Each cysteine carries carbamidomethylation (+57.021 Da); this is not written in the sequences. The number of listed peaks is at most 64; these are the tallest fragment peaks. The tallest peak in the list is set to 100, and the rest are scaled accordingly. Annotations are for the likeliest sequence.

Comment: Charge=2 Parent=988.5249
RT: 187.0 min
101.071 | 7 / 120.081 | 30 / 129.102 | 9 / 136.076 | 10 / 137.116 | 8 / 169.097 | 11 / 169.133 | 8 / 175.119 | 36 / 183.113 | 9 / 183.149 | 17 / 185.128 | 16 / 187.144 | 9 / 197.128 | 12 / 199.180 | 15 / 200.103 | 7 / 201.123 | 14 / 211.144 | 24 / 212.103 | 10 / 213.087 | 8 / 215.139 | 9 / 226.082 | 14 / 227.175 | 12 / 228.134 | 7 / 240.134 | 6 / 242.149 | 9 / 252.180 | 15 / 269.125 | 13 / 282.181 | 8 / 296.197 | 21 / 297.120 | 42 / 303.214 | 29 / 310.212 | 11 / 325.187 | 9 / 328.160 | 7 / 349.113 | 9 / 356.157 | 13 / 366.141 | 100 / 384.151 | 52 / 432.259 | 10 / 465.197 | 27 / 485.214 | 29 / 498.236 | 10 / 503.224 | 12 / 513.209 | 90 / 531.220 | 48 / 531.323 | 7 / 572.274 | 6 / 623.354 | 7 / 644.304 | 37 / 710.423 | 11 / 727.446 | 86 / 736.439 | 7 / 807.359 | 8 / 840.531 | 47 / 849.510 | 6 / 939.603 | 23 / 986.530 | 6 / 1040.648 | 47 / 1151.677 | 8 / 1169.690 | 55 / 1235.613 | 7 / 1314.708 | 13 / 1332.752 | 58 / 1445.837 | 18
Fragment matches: y1+ +R at 175.119 | y2+ +K at 303.214 | y3+ +E at 432.259 | y4+ +V at 531.323 | y6+ +PV at 727.446 | y7+ +L at 840.531 | y8+ +V at 939.603 | y9+ +T at 1040.648 | y10+ +E at 1169.690 | y11+ +Y at 1332.752 | y12+ +L at 1445.837 | b2+ +[Gln->pyro-Glu]-QN at 226.082 | b3+ +A at 297.120 | b4+ +S at 384.151 | b5+ +F at 531.220 | b6+ +L at 644.304 | y6-NH3+ at 710.423 | y10-H2O+ at 1151.677 | b4-H2O+ at 366.141 | b5-H2O+ at 513.209 | a3+ at 269.125 | a4+ at 356.157 | a5+ at 503.224 | internal PV-CO at 169.133 | internal TV-H2O at 183.113 | internal LP-CO at 183.149 | internal PV at 197.128 | internal TV at 201.123 | internal LP at 211.144 | internal PVV at 296.197 | internal VLP at 310.212 | immonium Q at 101.071 | immonium F at 120.081 | immonium Y at 136.076
Leading candidate: [Gln->pyro-Glu]-QNASFLYETVLPVVEKR (0.90)
PTMs: cyclisation to pyroglutamate on the N-terminus
Precursor mass error: -3.2 ppm
Bond coverage: 14 of 16
Protein match: Exocyst complex component 8 (EXOC8, Q8IYI6)
Protein positions: 676-692
Organism: Homo sapiens
Order taken from the database: Q1-N2, P12-V13

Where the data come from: The sample was obtained from Homo sapiens. Experimental condition: material: breast tumour tissue (FFPE) spiked with super-SILAC mix. The protease used was trypsin. Peptide fragmentation: HCD.